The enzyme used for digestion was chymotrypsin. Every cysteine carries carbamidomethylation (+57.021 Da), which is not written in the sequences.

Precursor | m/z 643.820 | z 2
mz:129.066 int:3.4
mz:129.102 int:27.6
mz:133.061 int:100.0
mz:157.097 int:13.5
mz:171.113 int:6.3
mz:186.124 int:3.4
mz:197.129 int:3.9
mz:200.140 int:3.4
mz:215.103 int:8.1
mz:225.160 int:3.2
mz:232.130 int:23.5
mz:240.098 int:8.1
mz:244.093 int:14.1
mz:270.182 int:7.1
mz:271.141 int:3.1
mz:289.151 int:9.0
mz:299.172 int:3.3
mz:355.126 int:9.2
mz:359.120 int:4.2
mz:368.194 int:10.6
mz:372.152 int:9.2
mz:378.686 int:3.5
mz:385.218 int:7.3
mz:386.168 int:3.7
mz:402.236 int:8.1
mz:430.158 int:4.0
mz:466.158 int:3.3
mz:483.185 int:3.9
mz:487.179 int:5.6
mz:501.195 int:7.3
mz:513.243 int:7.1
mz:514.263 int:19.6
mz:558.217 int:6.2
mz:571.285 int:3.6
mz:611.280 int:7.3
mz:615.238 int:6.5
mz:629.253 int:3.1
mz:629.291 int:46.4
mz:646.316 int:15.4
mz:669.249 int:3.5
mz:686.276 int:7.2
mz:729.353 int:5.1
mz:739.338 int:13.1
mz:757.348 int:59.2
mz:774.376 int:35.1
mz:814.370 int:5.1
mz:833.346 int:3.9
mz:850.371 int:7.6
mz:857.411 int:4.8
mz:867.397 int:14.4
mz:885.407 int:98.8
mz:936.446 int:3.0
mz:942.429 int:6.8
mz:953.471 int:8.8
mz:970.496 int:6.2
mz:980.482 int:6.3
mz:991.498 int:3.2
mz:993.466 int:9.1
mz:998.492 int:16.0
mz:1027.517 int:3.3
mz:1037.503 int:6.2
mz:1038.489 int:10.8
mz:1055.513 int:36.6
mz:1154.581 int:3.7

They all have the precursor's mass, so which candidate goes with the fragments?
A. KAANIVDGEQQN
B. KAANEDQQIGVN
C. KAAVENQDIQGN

B. Tally of matched b and y ions: 4 for A, 13 for B and 3 for C.

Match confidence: firm
Peak assignments:
GV-CO internal 129.102
y1 133.061
GV internal 157.097
IG internal 171.113
b2 200.140
y2-NH3 215.103
y2 232.130
NE internal 244.093
IGV internal 270.182
y3-H2O 271.141
y3 289.151
QIG internal 299.172
NED internal 359.120
b4-NH3 368.194
DQQ internal 372.152
b4 385.218
AANE internal 386.168
y4 402.236
ANED internal 430.158
NEDQ internal 487.179
EDQQ internal 501.195
b5 514.263
b6-H2O 611.280
b6 629.291
a7 729.353
b7-H2O 739.338
b7 757.348
a8 857.411
b8-H2O 867.397
b8 885.407
a9 970.496
b9-H2O 980.482
b9 998.492
a10 1027.517
b10-H2O 1037.503
b10-NH3 1038.489
b10 1055.513
b11 1154.581